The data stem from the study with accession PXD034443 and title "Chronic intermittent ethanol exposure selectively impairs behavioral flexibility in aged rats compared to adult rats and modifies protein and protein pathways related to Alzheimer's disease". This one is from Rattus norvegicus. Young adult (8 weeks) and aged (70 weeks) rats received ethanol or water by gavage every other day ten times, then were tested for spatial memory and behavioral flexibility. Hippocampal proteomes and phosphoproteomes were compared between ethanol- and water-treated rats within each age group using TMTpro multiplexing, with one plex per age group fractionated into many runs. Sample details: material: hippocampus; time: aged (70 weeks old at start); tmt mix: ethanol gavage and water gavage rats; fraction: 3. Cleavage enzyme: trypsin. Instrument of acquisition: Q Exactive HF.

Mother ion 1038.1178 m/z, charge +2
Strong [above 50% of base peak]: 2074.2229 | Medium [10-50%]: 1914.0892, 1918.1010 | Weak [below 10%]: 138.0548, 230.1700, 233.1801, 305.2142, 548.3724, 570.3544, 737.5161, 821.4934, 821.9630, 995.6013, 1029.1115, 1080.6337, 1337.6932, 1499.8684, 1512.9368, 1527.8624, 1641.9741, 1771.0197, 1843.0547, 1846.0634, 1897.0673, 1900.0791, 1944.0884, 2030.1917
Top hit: no peptide assigned
Measured neutral mass: 2074.221 Da